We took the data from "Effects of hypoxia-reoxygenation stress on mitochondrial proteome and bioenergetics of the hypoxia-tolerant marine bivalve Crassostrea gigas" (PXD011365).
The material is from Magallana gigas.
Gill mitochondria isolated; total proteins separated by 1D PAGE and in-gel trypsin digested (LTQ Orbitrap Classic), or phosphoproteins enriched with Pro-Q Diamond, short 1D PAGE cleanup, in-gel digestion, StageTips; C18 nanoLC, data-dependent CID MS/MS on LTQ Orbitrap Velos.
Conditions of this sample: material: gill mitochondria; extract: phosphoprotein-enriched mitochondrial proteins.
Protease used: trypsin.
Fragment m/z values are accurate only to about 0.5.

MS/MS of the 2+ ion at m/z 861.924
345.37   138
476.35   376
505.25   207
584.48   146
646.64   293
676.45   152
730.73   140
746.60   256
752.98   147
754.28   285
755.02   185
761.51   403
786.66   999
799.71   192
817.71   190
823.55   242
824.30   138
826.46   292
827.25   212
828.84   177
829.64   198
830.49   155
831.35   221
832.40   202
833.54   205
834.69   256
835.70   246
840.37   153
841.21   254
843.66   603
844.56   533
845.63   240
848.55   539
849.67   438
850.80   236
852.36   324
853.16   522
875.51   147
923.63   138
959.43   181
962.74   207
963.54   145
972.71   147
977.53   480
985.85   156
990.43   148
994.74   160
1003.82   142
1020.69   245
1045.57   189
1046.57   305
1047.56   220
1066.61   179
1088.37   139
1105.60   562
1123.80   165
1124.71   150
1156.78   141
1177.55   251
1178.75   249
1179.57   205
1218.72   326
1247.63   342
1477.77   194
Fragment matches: 345.37 (y3), 476.35 (y4), 505.25 (b4), 746.60 (b6), 761.51 (y7), 848.55 (y8), 853.16 (precursor-18^2), 875.51 (b7), 977.53 (y9), 1105.60 (y10), 1218.72 (y11), 1247.63 (b11), 1477.77 (b13)
What it could be:
1. FDEILQESDGIMVAR, 0.99
Mods: none
Theoretical neutral mass: 1721.8294 Da
Matched intensity: 27%
Bonds covered: 8 of 14